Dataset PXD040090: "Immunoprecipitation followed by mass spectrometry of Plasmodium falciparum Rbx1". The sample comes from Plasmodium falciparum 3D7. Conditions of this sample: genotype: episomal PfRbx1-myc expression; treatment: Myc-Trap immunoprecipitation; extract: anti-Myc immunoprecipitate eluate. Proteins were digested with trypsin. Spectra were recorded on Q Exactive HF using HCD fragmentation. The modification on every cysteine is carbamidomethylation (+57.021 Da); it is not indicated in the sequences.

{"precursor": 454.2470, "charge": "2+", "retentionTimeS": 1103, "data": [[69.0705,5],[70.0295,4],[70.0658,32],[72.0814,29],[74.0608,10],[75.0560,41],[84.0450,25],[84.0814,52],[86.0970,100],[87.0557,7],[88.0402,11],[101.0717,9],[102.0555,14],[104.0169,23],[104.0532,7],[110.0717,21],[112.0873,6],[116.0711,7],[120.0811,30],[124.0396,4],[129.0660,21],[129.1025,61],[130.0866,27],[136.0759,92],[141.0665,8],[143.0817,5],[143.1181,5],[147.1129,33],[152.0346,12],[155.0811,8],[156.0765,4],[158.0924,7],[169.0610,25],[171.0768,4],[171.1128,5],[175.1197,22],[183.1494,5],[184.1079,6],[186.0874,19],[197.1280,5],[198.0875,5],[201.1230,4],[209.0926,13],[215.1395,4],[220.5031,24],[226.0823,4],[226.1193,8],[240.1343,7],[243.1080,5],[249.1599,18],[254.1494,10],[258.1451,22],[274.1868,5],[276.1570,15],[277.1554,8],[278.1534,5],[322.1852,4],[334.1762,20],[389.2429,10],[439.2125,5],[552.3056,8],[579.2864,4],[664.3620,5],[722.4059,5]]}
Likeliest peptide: GQGIYIEK [very high, 99%]
Modified residues: none
Elemental formula: C41H66N10O13
Precursor mass error: -1.8 ppm
Bond coverage: 6 of 7
Taxon: Plasmodium falciparum
Order taken from the database: G1-Q2
Fragment ions:
ion	m/z
y1	147.1129
y2	276.1570
y3	389.2429
y4	552.3056
y6	722.4059
b2	186.0874
b3	243.1080
y1-H2O	129.1025
y1-NH3	130.0866
y2-H2O	258.1451
b2-NH3	169.0610
b3-NH3	226.0823
a2	158.0924
internal-GIY	334.1762
Imm-E-H2O	84.0450
Imm-K-NH3	84.0814
Imm-L/I	86.0970
Imm-Q	101.0717
Imm-E	102.0555
Imm-Y	136.0759